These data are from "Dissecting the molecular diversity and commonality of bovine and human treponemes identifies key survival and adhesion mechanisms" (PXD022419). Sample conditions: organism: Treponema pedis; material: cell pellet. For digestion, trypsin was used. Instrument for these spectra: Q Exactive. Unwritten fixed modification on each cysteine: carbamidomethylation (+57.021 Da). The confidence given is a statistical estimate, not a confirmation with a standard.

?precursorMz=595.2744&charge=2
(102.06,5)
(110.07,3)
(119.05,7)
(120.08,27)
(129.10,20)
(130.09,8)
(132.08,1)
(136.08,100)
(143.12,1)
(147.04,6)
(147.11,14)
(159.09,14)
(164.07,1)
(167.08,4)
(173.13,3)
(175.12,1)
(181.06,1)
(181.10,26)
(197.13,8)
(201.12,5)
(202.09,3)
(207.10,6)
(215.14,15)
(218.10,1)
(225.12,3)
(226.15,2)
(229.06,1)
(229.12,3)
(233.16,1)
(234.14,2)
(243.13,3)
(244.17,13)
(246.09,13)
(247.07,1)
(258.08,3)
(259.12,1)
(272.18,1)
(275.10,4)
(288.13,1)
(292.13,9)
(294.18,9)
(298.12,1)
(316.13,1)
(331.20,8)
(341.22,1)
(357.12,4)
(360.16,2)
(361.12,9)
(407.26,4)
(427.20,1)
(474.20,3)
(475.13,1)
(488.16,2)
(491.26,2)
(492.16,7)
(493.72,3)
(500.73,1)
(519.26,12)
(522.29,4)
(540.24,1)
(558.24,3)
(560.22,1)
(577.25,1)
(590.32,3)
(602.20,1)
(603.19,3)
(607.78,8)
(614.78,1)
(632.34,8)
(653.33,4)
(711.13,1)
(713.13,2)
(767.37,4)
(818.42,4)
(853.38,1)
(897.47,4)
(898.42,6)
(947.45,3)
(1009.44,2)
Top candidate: YQMNMDLFK - secure
Modifications: none; Molecular formula: C53H80N12O15S2; Error: +2.9 ppm; Matched intensity: 54%; Cleavages seen: 7 of 8; Protein: Transcriptional regulator (TPE_1909, S6A0V2); Location: 93-101; Measured neutral mass: 1188.534 Da
What each peak is:
ion	m/z
y1	147.11
y2	294.18
y3	407.26
y4	522.29
y5	653.33
y6	767.37
y7	898.42
b2	292.13
y1-H2O	129.10
y1-NH3	130.09
y8-NH3	1009.44
b2-NH3	275.10
int(DL-CO)	201.12
int(MN-CO)	218.10
int(DL)	229.12
int(MN)	246.09
int(MD)	247.07
int(MDL)	360.16
int(NMD)	361.12
int(NMDL)	474.20
int(MNMD)	492.16
Imm-F	120.08
Imm-Y	136.08
Another precursor seems to contribute: ELEWIGMSPK (2+, m/z 595.30): b2 243.13, y2 244.17, y3 331.20, y5 519.26, y6 632.34, y7 818.42